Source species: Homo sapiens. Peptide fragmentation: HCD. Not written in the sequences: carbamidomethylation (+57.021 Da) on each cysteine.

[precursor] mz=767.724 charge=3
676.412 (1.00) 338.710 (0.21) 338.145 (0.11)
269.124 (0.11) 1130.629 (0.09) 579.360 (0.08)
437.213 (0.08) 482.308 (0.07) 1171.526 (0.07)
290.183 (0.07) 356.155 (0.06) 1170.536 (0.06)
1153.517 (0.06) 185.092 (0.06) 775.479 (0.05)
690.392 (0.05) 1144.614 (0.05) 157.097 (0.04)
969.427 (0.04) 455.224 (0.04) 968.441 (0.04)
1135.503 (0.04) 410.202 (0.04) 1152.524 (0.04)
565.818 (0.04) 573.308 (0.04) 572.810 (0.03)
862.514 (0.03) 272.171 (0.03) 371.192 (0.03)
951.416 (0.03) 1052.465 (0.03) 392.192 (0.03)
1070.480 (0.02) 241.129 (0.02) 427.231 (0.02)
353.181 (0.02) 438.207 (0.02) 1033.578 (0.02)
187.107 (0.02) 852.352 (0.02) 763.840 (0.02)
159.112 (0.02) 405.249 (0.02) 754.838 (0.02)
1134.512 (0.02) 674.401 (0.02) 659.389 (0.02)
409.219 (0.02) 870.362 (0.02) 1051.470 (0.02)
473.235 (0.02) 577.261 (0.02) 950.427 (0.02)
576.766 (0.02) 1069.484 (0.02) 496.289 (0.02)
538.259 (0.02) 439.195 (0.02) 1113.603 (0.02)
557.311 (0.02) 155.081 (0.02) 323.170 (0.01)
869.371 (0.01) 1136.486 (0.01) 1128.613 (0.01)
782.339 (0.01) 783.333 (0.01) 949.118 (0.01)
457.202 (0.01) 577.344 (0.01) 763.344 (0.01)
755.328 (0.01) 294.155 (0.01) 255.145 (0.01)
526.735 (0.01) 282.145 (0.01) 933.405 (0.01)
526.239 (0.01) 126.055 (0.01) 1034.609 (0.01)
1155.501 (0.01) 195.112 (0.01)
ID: SPPAGSNGNSVTTPGNSVPPPLPR with an M+1 precursor (favoured); else SPPAGSN[+0.9840]GNSVTTPGNSVPPPLPR (outside chance)
Source protein: WD repeat-containing protein 20 (WDR20, Q8TBZ3) | Position in protein: 408-431 | Measured neutral mass: 2300.150 Da (M+1 peak)
Interpreted peaks for the first candidate:
ion	m/z
y6	676.412
y6++	338.710
int PGN	269.124
y11	1130.629
y5	579.360
y4	482.308
y5++	290.183
int PGNS	356.155
b13	1170.536
b13-NH3	1153.517
b2	185.092
y7	775.479
a2	157.097
int PGNSV	455.224
b11	968.441
b5	410.202
b13-H2O	1152.524
y11++	565.818
y8	862.514
y2	272.171
b11-NH3	951.416
b12-NH3	1052.465
b5-H2O	392.192
b12 isotope	1070.480
b4	353.181
y10	1033.578
int SV	187.107
b10-NH3	852.352
int SV-CO	159.112
int PPPL	405.249
y6-NH3	659.389
b12-H2O	1051.470
b11-H2O	950.427
b12	1069.484
y11-NH3	1113.603
y11-NH3++	557.311
int PG	155.081
int PPAG	323.170
b10	869.371
b9	782.339
y2-NH3	255.145
b3	282.145
int PP	195.112